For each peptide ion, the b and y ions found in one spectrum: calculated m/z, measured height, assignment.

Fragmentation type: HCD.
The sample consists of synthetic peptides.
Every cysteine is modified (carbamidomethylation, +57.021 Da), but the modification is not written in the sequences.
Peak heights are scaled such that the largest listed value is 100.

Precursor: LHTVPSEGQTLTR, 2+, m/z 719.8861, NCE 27
175.1190 4 y1
251.1503 54 b2
276.1666 1 y2
352.1979 25 b3
389.2507 1 y3
451.2664 14 b4
490.2984 1 y4
494.7565 3 y9^2
544.2908 1 y10^2
618.3569 1 y5
663.3441 12 y12^2
675.3784 4 y6
764.3937 1 b7
804.4210 1 y7
821.4152 1 b8
891.4531 3 y8
949.4738 1 b9
988.5058 100 y9
1087.5742 17 y10
1188.6219 39 y11

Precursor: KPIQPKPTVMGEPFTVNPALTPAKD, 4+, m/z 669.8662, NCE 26
134.0448 27 y1
262.1397 28 y2
406.7292 61 y8^2
430.2296 52 y4
463.7507 27 y9^2
531.2773 30 y5
551.3007 28 b15^3
637.3430 17 y12^2
644.3614 25 y6
653.8630 43 b12^2
685.8694 16 y13^2
715.3985 16 y7
775.9236 62 b14^2
812.4512 92 y8
826.4474 100 b15^2
875.9816 53 b16^2
926.4942 39 y9
933.0031 56 b17^2
1017.0480 16 b19^2

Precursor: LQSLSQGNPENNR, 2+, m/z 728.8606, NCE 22
175.1190 8 y1
242.1499 65 b2
289.1619 6 y2
329.1819 28 b3
403.2048 12 y3
442.2660 8 b4
508.2312 9 y9^2
529.2980 7 b5
608.2892 28 y11^2
629.3002 100 y5
657.3566 15 b6
672.3185 19 y12^2
743.3431 14 y6
800.3646 52 y7
828.4210 29 b8
928.4232 24 y8
1015.4551 53 y9
1128.5392 13 y10
1215.5713 60 y11

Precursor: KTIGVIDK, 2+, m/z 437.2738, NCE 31
147.1128 37 y1
230.1499 9 b2
262.1397 63 y2
343.2340 17 b3
375.2238 51 y3
400.2554 2 b4
474.2922 7 y4
499.3239 14 b5
531.3137 62 y5
612.4079 6 b6
644.3978 68 y6
727.4349 21 b7
745.4454 100 y7

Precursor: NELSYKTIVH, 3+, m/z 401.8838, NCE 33
156.0768 100 y1
244.0928 3 b2
255.1452 19 y2
299.1896 3 y5^2
368.2292 6 y3
380.7213 5 y6^2
424.2372 22 y7^2
469.2769 19 y4
480.7793 3 y8^2
597.3719 14 y5
760.4352 2 y6
847.4672 2 y7

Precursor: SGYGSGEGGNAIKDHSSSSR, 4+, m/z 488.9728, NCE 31
145.0608 29 b2
175.1190 2 y1
308.1241 12 b3
330.6566 8 y6^2
349.1830 4 y3
365.1456 4 b4
388.1701 7 y7^2
401.2022 2 y11^3
436.2150 13 y4
439.2165 16 y13^3
452.2176 13 y8^2
482.2307 8 y14^3
501.2379 39 y15^3
508.7596 18 y9^2
523.2471 16 y5
530.2485 43 y16^3
544.2782 16 y10^2
549.2557 72 y17^3
601.2996 10 y11^2
603.6101 13 y18^3
622.6172 6 y19^3
629.8104 19 y12^2
658.3211 100 y13^2
660.3060 11 y6
722.8424 16 y14^2
751.3531 44 y15^2
775.3329 8 y7
794.8691 12 y16^2
823.3799 27 y17^2
903.4279 8 y8
1016.5120 2 y9

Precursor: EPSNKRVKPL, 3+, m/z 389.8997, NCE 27
132.1019 7 y1
229.1547 66 y2
306.7132 7 y5^2
370.7607 19 y6^2
427.7822 21 y7^2
470.2722 12 b8^2
471.2982 100 y8^2
518.7985 90 b9^2
519.8246 23 y9^2

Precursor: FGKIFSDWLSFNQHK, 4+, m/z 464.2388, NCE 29
147.1128 10 y1
205.0972 5 b2
263.6403 3 y4^2
284.1717 19 y2
297.1759 2 b5^2
333.1921 10 b3
337.1745 14 y5^2
340.6920 2 b6^2
380.6905 41 y6^2
398.2054 7 b7^2
412.2303 6 y3
437.2325 36 y7^2
446.2762 19 b4
491.2451 8 b8^2
526.2732 36 y4
530.2722 17 y8^2
547.7871 1 b9^2
550.6193 2 y13^3
569.6265 16 y14^3
587.7856 13 y9^2
591.3031 4 b10^2
593.3446 8 b5
631.3016 16 y10^2
673.3416 37 y5
680.3766 4 b6
704.8359 15 y11^2
760.3737 100 y6
761.3779 50 y12^2
795.4036 24 b7
873.4577 24 y7
981.4828 10 b8
1059.5370 3 y8
1174.5640 1 y9
1261.5961 2 y10

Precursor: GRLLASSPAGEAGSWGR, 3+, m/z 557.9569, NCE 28
175.1190 9 y1
232.1404 9 y2
256.1712 2 b5^2
343.2032 7 b7^2
391.7296 8 b8^2
418.2197 13 y3
427.2481 4 b9^2
440.2980 5 b4
455.7589 11 b10^2
494.2358 43 y10^2
505.2518 16 y4
511.3351 11 b5
520.2802 15 b11^2
537.7518 5 y11^2
555.7988 5 b12^2
562.2732 100 y5
598.3671 12 b6
633.3104 68 y6
685.3992 80 b7
762.3529 17 y7
819.3744 63 y8
853.4890 27 b9
890.4115 20 y9
910.5105 17 b10
987.4643 8 y10
1039.5531 8 b11

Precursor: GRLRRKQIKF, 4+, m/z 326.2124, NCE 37
166.0863 100 y1
214.1299 41 b2
242.1611 16 b4^2
256.5085 31 b6^3
299.1947 79 b7^3
320.2117 52 b5^2
336.8894 31 b8^3
384.2592 79 b6^2
448.2885 43 b7^2
483.3150 35 b4
504.8305 24 b8^2